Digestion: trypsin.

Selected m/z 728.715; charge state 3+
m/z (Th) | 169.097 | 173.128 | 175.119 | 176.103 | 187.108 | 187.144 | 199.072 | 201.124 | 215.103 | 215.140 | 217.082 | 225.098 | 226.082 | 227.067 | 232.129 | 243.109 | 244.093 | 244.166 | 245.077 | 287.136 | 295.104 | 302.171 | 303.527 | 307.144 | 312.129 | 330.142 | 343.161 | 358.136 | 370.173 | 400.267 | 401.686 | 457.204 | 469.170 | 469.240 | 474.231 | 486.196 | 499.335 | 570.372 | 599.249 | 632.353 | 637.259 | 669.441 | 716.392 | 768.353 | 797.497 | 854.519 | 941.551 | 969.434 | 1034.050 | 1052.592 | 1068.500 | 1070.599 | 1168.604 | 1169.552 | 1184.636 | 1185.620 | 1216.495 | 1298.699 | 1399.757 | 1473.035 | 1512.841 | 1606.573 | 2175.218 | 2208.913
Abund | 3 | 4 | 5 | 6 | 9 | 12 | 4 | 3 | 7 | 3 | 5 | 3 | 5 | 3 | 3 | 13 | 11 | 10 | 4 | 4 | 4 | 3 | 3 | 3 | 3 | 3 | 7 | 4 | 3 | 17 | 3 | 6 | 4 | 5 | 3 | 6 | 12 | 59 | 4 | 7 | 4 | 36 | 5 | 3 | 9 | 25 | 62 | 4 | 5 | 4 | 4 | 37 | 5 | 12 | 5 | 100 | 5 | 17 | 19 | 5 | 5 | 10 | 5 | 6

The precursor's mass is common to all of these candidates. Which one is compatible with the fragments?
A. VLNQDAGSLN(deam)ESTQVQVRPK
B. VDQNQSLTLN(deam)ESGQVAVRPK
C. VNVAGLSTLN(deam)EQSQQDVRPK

B. Count of matched b and y ions: 5 for A, 16 for B and 3 for C.

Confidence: 99%
Peak annotations:
| m/z | ion |
|---|---|
| 244.166 | y2 |
| 400.267 | y3 |
| 499.335 | y4 |
| 570.372 | y5 |
| 669.441 | y6 |
| 797.497 | y7 |
| 854.519 | y8 |
| 941.551 | y9 |
| 1070.599 | y10 |
| 1185.620 | y11 |
| 1298.699 | y12 |
| 1399.757 | y13 |
| 1512.841 | y14 |
| 215.103 | b2 |
| 343.161 | b3 |
| 457.204 | b4 |
| 1052.592 | y10-H2O |
| 1168.604 | y11-NH3 |
| 768.353 | b7-NH3 |
| 187.108 | a2 |
| 173.128 | int. SL-CO |
| 187.144 | int. LT-CO |
| 199.072 | int. ES-H2O |
| 201.124 | int. SL |
| 215.140 | int. LT |
| 217.082 | int. ES |
| 227.067 | int. N(deam)E-H2O |
| 243.109 | int. QN |
| 244.093 | int. DQ |
| 245.077 | int. N(deam)E |
| 302.171 | int. SLT |
| 312.129 | int. NQS-H2O |
| 330.142 | int. NQS |
| 358.136 | int. DQN |
| 486.196 | int. DQNQ |